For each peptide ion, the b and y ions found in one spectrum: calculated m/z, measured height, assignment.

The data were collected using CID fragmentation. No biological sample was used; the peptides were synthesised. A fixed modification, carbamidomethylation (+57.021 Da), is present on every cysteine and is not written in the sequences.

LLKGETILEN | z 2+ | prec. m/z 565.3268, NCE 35
227.175; 20 <b2>
262.103; 19 <y2>
355.270; 9 <b3>
375.187; 38 <y3>
378.237; 2 <b7++>
412.292; 3 <b4>
434.779; 10 <b8++>
452.243; 6 <y8++>
488.271; 15 <y4>
499.300; 44 <b9++>
508.785; 10 <y9++>
541.334; 39 <b5>
589.319; 20 <y5>
642.382; 23 <b6>
718.362; 4 <y6>
755.466; 100 <b7>
775.383; 23 <y7>
868.550; 94 <b8>
903.478; 58 <y8>
997.593; 96 <b9>
1016.562; 4 <y9>

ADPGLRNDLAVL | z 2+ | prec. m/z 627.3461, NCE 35
231.170; 5 <y2>
415.292; 2 <y4>
454.230; 3 <b5>
476.746; 3 <b9++>
512.265; 25 <b10++>
534.314; 50 <y10++>
561.799; 100 <b11++>
591.828; 5 <y11++>
610.331; 11 <b6>
644.361; 1 <y6>
800.462; 2 <y7>
839.401; 2 <b8>
952.485; 6 <b9>
1023.522; 18 <b10>
1122.590; 1 <b11>

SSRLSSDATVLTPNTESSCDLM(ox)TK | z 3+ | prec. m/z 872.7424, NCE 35
331.172; 3 <b3>
395.196; 7 <y3>
435.688; 2 <y7++>
444.257; 6 <b4>
453.220; 3 <b9++>
479.204; 3 <y8++>
502.754; 6 <b10++>
508.280; 6 <y4>
531.289; 2 <b5>
543.726; 3 <y9++>
559.296; 13 <b11++>
594.250; 1 <y10++>
609.820; 46 <b12++>
618.321; 2 <b6>
623.307; 6 <y5>
651.271; 2 <y11++>
658.346; 5 <b13++>
699.797; 100 <y12++>
715.368; 3 <b14++>
733.348; 7 <b7>
750.321; 42 <y13++>
765.892; 9 <b15++>
783.338; 9 <y6>
804.385; 7 <b8>
806.863; 17 <y14++>
830.413; 14 <b16++>
856.398; 19 <y15++>
905.432; 19 <b9>
906.921; 7 <y16++>
917.445; 5 <b18++>
942.440; 1 <y17++>
957.402; 22 <y8>
997.460; 5 <b19++>
1004.501; 41 <b10>
1043.469; 6 <y19++>
1054.974; 1 <b20++>
1086.444; 7 <y9>
1111.516; 12 <b21++>
1117.585; 31 <b11>
1185.033; 10 <b22++>
1187.492; 9 <y10>
1218.632; 49 <b12>
1221.578; 4 <y22++>
1235.557; 4 <b23++>
1301.535; 7 <y11>
1315.685; 1 <b13>
1398.588; 57 <y12>
1429.728; 1 <b14>
1499.635; 16 <y13>
1612.719; 4 <y14>

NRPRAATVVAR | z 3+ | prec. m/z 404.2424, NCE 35
173.116; 6 <y3++>
175.119; 12 <y1>
246.156; 6 <y2>
262.656; 9 <b4++>
271.151; 12 <b2>
298.175; 6 <b5++>
308.692; 18 <y6++>
345.224; 36 <y3>
368.204; 9 <b3>
384.217; 30 <b7++>
422.262; 21 <y8++>
433.751; 18 <b8++>
444.293; 15 <y4>
470.788; 100 <y9++>
483.286; 61 <b9++>
518.804; 55 <b10++>
545.341; 24 <y5>
616.378; 6 <y6>
687.415; 12 <y7>

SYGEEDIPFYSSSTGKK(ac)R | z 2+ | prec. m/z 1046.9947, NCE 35
473.319; 1 <y3>
530.341; 2 <y4>
631.389; 3 <y5>
650.338; 3 <y11++>
681.236; 7 <b6>
706.880; 7 <y12++>
718.421; 3 <y6>
764.394; 1 <y13++>
794.320; 5 <b7>
805.453; 6 <y7>
828.915; 4 <y14++>
892.485; 12 <y8>
893.436; 5 <y15++>
921.947; 4 <y16++>
1003.479; 4 <y17++>
1038.442; 1 <b9>
1055.548; 6 <y9>
1201.505; 2 <b10>
1202.616; 3 <y10>
1299.669; 100 <y11>
1412.753; 12 <y12>
1527.780; 2 <y13>

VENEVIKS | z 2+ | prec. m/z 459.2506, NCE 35
229.118; 41 <b2>
234.145; 36 <y2>
343.161; 11 <b3>
345.195; 2 <y6++>
347.229; 16 <y3>
406.729; 19 <b7++>
409.716; 2 <y7++>
446.297; 12 <y4>
472.204; 8 <b4>
571.272; 20 <b5>
575.340; 7 <y5>
684.356; 67 <b6>
689.383; 100 <y6>
812.451; 9 <b7>
818.425; 15 <y7>

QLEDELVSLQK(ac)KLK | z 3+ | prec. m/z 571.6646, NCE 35
242.150; 2 <b2>
260.197; 2 <y2>
343.732; 2 <y5++>
388.292; 1 <y3>
400.274; 3 <y6++>
443.790; 39 <y7++>
493.324; 21 <y8++>
549.866; 33 <y9++>
614.387; 28 <y10++>
663.351; 8 <b11++>
671.901; 100 <y11++>
686.456; 2 <y5>
727.398; 34 <b12++>
728.346; 2 <b6>
736.422; 91 <y12++>
783.940; 6 <b13++>
792.964; 3 <y13++>
799.540; 3 <y6>
886.572; 1 <y7>

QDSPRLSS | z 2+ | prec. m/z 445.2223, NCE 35
193.082; 11 <y2>
244.093; 26 <b2>
280.164; 24 <y5++>
306.166; 7 <y3>
323.680; 11 <y6++>
331.125; 10 <b3>
381.193; 6 <y7++>
392.701; 27 <b7++>
428.178; 100 <b4>
462.267; 9 <y4>
559.320; 46 <y5>
584.279; 3 <b5>
646.352; 34 <y6>
697.363; 6 <b6>
761.379; 2 <y7>
784.395; 2 <b7>

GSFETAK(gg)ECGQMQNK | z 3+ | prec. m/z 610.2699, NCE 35
261.156; 7 <y2>
292.129; 3 <b3>
324.660; 3 <y5++>
353.171; 2 <y6++>
389.214; 7 <y3>
418.201; 2 <b7++>
421.172; 15 <b4>
433.186; 21 <y7++>
482.722; 5 <b8++>
497.708; 25 <y8++>
520.255; 20 <y4>
522.219; 12 <b5>
562.737; 100 <b9++>
591.248; 23 <b10++>
593.257; 18 <b6>
618.777; 29 <y9++>
648.313; 9 <y5>
654.295; 62 <y10++>
655.278; 10 <b11++>
705.335; 82 <y6>
720.798; 8 <b12++>
769.340; 88 <y12++>
784.827; 7 <b13++>
835.394; 15 <b7>
841.849; 6 <b14++>
842.875; 73 <y13++>
865.365; 13 <y7>
964.437; 4 <b8>
994.408; 4 <y8>
1124.468; 1 <b9>

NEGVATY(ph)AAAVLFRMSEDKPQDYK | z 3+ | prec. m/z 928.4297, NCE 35
301.114; 10 <b3>
310.176; 9 <y2>
325.661; 1 <y5++>
400.183; 11 <b4>
425.203; 1 <y3>
471.220; 1 <b5>
555.259; 3 <y9++>
572.267; 2 <b6>
650.314; 9 <y5>
698.830; 3 <y11++>
772.364; 5 <y12++>
778.409; 19 <y6>
815.297; 5 <b7>
828.906; 22 <y13++>
837.889; 1 <b15++>
878.440; 17 <y14++>
886.334; 3 <b8>
893.436; 12 <y7>
913.959; 7 <y15++>
949.477; 4 <y16++>
957.371; 2 <b9>
984.996; 10 <y17++>
1003.440; 7 <b18++>
1022.479; 2 <y8>
1028.408; 5 <b10>
1067.487; 2 <b19++>
1106.511; 16 <y18++>
1109.511; 7 <y9>
1116.014; 6 <b20++>
1127.477; 3 <b11>
1157.035; 25 <y19++>
1180.043; 3 <b21++>
1192.553; 100 <y20++>
1237.557; 29 <b22++>
1240.551; 4 <y10>
1242.087; 5 <y21++>
1270.598; 36 <y22++>
1319.088; 4 <b23++>

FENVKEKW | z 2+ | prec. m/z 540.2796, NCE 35
205.097; 34 <y1>
277.118; 47 <b2>
333.192; 17 <y2>
345.203; 1 <y5++>
374.187; 1 <b6++>
391.161; 27 <b3>
402.224; 61 <y6++>
438.235; 19 <b7++>
462.235; 41 <y3>
466.745; 23 <y7++>
490.230; 23 <b4>
590.330; 52 <y4>
618.325; 6 <b5>
689.398; 21 <y5>
747.367; 34 <b6>
803.441; 100 <y6>
875.462; 86 <b7>
932.484; 8 <y7>